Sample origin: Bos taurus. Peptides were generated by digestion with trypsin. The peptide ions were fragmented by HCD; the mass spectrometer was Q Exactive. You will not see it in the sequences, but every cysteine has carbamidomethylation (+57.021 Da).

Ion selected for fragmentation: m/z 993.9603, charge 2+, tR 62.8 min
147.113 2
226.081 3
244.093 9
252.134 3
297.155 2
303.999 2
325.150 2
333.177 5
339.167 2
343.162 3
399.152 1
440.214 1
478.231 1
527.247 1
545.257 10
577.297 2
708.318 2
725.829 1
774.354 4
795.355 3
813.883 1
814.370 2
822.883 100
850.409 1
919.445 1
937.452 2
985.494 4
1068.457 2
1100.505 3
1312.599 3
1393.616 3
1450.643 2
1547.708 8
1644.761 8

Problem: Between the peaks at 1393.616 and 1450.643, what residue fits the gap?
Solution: The spacing of 57.027 matches glycine (G), whose residue mass is 57.021.

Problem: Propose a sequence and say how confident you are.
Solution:
1) ENVPPGPEVCISYPDGEK: near certain

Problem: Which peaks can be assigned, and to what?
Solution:
147.113,y1
333.177,y3
545.257,y5
708.318,y6
795.355,y7
1068.457,y9
1393.616,y12
1450.643,y13
725.829,y13(2+)
1547.708,y14
774.354,y14(2+)
1644.761,y15
822.883,y15(2+)
244.093,b2
343.162,b3
440.214,b4
919.445,b9
527.247,y5-18
813.883,y15-18(2+)
814.370,y15-17(2+)
226.081,b2-18
325.150,b3-18
252.134,int(PPG)
399.152,int(PDGE)
478.231,int(PPGPE)
577.297,int(PPGPEV)

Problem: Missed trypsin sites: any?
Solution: It has none.

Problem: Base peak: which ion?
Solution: m/z: 822.883 | Ion: y15(2+) | Description: the last 15 residues (PPGPEVCISYPDGEK), charge 2+

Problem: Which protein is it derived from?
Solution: LIM domain and actin binding 1 (LIMA1, A0A3Q1MSV9), residues 358 to 375.

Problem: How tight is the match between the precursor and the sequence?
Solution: The computed m/z is 993.9593; the error is therefore +1.0 ppm.